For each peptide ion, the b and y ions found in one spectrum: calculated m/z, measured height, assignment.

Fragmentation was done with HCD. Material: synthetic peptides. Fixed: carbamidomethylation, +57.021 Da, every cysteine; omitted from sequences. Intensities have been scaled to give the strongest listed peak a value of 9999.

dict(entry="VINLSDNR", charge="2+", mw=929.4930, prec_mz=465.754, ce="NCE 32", mzs=[175.119, 213.160, 289.162, 327.203, 359.678, 404.189, 416.220, 440.287, 491.221, 604.305, 718.348, 831.432], intensities=[548, 1904, 2695, 1152, 34, 442, 33, 46, 2722, 2108, 9999, 985], annotation=["y1", "b2", "y2", "b3", "y6(2+)", "y3", "y7(2+)", "b4", "y4", "y5", "y6", "y7"])

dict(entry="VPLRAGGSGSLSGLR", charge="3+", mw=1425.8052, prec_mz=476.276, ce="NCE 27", mzs=[175.119, 197.128, 216.632, 273.174, 288.203, 316.690, 345.224, 398.227, 432.257, 441.743, 498.285, 541.801, 545.341, 559.307, 615.849, 632.373, 651.394, 664.376, 689.394, 738.426, 776.426, 795.447, 833.448, 882.479, 890.469, 961.506, 995.563], intensities=[184, 172, 120, 214, 53, 67, 737, 65, 3064, 182, 31, 83, 898, 288, 2651, 345, 116, 9999, 297, 147, 26, 263, 19, 522, 25, 57, 29], annotation=["y1", "b2", "y4(2+)", "y5(2+)", "y2", "y6(2+)", "y3", "b9(2+)", "y4", "b10(2+)", "b11(2+)", "b12(2+)", "y5", "y12(2+)", "y13(2+)", "y6", "b7", "y14(2+)", "y7", "b8", "y8", "b9", "y9", "b10", "y10", "y11", "b11"])

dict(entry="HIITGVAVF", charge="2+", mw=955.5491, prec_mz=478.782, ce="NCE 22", mzs=[166.086, 265.155, 311.190, 336.192, 346.708, 364.234, 396.242, 522.303, 621.372, 692.409, 791.477], intensities=[4170, 1316, 398, 254, 2522, 132, 704, 345, 1694, 9999, 3342], annotation=["y1", "y2", "b6(2+)", "y3", "b7(2+)", "b3", "b8(2+)", "b5", "b6", "b7", "b8"])

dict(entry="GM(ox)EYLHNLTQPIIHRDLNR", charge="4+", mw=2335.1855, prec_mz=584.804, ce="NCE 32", mzs=[175.119, 205.064, 334.107, 378.556, 402.246, 405.720, 431.182, 462.262, 517.273, 518.804, 567.331, 576.320, 614.015, 631.360, 668.369, 673.374, 681.884, 711.383, 738.426, 795.447, 863.977, 974.440], intensities=[1164, 1064, 492, 532, 1164, 121, 128, 1003, 383, 458, 9999, 2812, 654, 2427, 1022, 523, 3794, 2191, 1406, 3081, 768, 191], annotation=["y1", "b2", "b3", "y9(3+)", "y3", "y6(2+)", "b7(2+)", "y7(2+)", "y4", "y8(2+)", "y9(2+)", "y14(3+)", "y15(3+)", "y10(2+)", "y16(3+)", "y5", "y11(2+)", "y17(3+)", "y12(2+)", "y13(2+)", "y14(2+)", "b8"])

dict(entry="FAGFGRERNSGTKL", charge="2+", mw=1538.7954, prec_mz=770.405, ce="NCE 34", mzs=[219.113, 260.197, 276.134, 461.238, 518.260, 561.776, 619.341, 636.325, 661.352, 704.858, 765.368, 775.442, 904.485, 1280.613], intensities=[1781, 1401, 1512, 513, 1117, 480, 663, 796, 712, 9999, 806, 1258, 789, 601], annotation=["b2", "y2", "b3", "b8(2+)", "b9(2+)", "b10(2+)", "y6", "b6", "y12(2+)", "b13(2+)", "b7", "y7", "y8", "b12"])

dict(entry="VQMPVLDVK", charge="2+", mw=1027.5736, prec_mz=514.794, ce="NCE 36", mzs=[147.113, 228.134, 246.181, 335.710, 359.175, 361.208, 474.292, 573.361, 670.413, 801.454, 929.512], intensities=[1369, 9999, 4206, 746, 395, 2027, 2866, 758, 7626, 4502, 190], annotation=["y1", "b2", "y2", "y6(2+)", "b3", "y3", "y4", "y5", "y6", "y7", "y8"])

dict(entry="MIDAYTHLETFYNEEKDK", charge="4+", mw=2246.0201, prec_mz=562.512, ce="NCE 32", mzs=[147.113, 245.132, 262.140, 360.159, 381.685, 390.235, 463.217, 473.229, 518.247, 519.277, 536.751, 551.930, 587.275, 606.284, 629.964, 648.320, 662.636, 668.306, 695.307, 706.000, 708.338, 762.363, 776.868, 827.391, 908.923, 925.426, 929.404, 944.442, 945.450, 1001.955, 1072.495, 1173.542, 1175.540, 1302.585, 1415.669], intensities=[1988, 5082, 2232, 1060, 1976, 2927, 3437, 446, 520, 4209, 619, 495, 1423, 2510, 1322, 4262, 2110, 6191, 451, 541, 535, 9999, 4758, 4372, 3933, 5942, 668, 3725, 2276, 3877, 1428, 1505, 596, 1523, 660], annotation=["y1", "b2", "y2", "b3", "y6(2+)", "y3", "y7(2+)", "b8(2+)", "y12(3+)", "y4", "y8(2+)", "y13(3+)", "y9(2+)", "y14(3+)", "y15(3+)", "y5", "b16(3+)", "y16(3+)", "b6", "y17(3+)", "y11(2+)", "y6", "y12(2+)", "y13(2+)", "y14(2+)", "y7", "b15(2+)", "y15(2+)", "b8", "y16(2+)", "y8", "y9", "b10", "y10", "y11"])

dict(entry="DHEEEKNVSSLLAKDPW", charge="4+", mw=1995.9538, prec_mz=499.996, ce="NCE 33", mzs=[205.097, 253.093, 302.150, 308.658, 365.200, 382.136, 417.177, 441.683, 491.217, 511.178, 534.733, 545.272, 565.944, 578.249, 598.295, 616.309, 634.791, 640.221, 729.393, 768.316, 842.477, 882.359, 981.427, 1155.491], intensities=[3659, 4045, 9999, 380, 1338, 1284, 3801, 965, 1615, 1139, 694, 1940, 442, 2281, 819, 7738, 1297, 1974, 2614, 702, 197, 411, 239, 181], annotation=["y1", "b2", "y2", "y5(2+)", "y6(2+)", "b3", "y3", "b7(2+)", "b8(2+)", "b4", "b9(2+)", "y4", "b15(3+)", "b10(2+)", "b16(3+)", "y5", "b11(2+)", "b5", "y6", "b6", "y7", "b7", "b8", "b10"])